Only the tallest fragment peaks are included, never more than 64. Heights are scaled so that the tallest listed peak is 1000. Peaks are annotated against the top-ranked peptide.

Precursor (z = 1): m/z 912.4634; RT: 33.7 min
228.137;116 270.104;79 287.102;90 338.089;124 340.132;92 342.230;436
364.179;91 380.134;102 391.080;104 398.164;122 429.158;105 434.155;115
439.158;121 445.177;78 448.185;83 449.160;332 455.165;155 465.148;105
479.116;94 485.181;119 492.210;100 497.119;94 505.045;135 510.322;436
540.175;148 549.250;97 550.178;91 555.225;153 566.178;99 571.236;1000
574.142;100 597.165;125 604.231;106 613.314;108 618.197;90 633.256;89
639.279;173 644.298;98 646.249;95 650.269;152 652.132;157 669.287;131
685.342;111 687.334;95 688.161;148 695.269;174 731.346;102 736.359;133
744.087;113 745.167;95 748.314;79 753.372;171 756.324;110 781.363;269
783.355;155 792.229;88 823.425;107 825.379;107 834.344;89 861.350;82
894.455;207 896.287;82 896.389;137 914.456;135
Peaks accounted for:
m/z 342.230: y3
m/z 510.322: y5
m/z 571.236: b6
m/z 781.363: b8
m/z 650.269: b7-H2O
m/z 753.372: a8
m/z 894.455: parent-H2O
Top hit: SEADPAPLL (high, 90%)
Modified residues: none; Theoretical neutral mass: 911.4600 Da; Explained intensity: 29%; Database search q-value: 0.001; From protein: RING finger protein 215 (RNF215, Q9Y6U7); Protein positions: 81-89; Species: Homo sapiens; Order taken from the database: S1-D4, P5-A6, P7-L8

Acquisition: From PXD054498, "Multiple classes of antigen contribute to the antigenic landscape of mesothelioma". The sample under study is from Homo sapiens. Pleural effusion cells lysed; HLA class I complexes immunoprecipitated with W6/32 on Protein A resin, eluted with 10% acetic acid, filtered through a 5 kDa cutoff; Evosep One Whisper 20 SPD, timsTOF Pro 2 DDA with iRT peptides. The sample: material: pleural effusion cells; clinical group: epithelioid malignant pleural mesothelioma; extract: HLA class I peptides (W6/32 immunoprecipitation). There was no protease digestion in this experiment. Which instrument? Bruker Daltonics timsTOF series.